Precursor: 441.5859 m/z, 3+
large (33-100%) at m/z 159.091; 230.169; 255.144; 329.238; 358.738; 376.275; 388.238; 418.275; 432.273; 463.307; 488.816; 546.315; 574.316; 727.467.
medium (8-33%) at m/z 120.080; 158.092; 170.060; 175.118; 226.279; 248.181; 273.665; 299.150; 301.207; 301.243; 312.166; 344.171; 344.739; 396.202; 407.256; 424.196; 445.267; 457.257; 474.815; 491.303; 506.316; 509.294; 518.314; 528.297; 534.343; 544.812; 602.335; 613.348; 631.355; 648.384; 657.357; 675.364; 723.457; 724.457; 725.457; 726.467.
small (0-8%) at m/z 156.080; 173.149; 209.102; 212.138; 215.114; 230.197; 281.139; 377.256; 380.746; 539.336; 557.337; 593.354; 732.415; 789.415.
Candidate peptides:
1) (+229.16)-ASWTNASK(+229.16)	very high, 99%
Modifications: a TMT 6/10/11-plex tag on the N-terminus and a TMT 6/10/11-plex tag on K8 | Elemental formula: C53[13C]8H97N13[15N]2O17 | Share of listed intensity explained: 37% | Bonds covered: 7 of 7 | Stretches of unproven order: none
Interpreted peaks: {"159.091": "imm(W)", "230.169": "intact tag", "301.207": "b1", "376.275": "y1", "388.238": "b2", "463.307": "y2", "534.343": "y3", "574.316": "b3", "631.355": "y4-NH3", "648.384": "y4", "657.357": "b4-H2O", "675.364": "b4"}

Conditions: The sample under study is from Homo sapiens. The proteins underwent trypsin digestion. Note that the data were acquired on Orbitrap Fusion with HCD fragmentation.